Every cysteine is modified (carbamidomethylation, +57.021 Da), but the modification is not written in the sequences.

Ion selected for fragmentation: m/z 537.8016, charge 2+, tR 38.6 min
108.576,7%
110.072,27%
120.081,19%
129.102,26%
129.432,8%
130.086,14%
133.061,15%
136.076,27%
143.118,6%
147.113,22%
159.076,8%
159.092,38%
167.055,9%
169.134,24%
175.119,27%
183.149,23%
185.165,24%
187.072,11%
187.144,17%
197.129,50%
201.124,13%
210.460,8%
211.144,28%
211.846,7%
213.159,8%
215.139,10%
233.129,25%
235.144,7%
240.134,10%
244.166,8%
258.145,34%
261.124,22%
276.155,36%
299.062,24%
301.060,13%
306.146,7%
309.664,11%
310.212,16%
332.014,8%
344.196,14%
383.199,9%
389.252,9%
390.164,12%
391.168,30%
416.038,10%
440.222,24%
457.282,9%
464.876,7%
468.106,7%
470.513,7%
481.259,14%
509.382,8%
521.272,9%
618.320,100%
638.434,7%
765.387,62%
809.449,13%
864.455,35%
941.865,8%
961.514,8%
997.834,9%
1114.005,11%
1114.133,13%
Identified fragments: immonium F = 120.081, y1 = 175.119, a2 = 183.149, b2 = 211.144, y6++ = 309.664, b3 = 310.212, int PVF = 344.196, y7++ = 383.199, b4 = 457.282, y9++ = 481.259, y5 = 521.272, y6 = 618.320, y7 = 765.387, y8 = 864.455, y9 = 961.514
ID: LPVFPSATSR (99%)
Modified residues: none
Share of listed intensity explained: 34%
Cleavages seen: 6 of 9
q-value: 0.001
Organism: Mycobacterium tuberculosis
Residues whose order the peaks leave open: S6-S9

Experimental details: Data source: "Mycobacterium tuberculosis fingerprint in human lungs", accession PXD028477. The study covers Homo sapiens and Mycobacterium tuberculosis H37Rv. Sample conditions: material: exhaled breath condensate; extract: total protein, trypsin digest. The proteins underwent trypsin digestion. These spectra were measured on Q Exactive HF-X.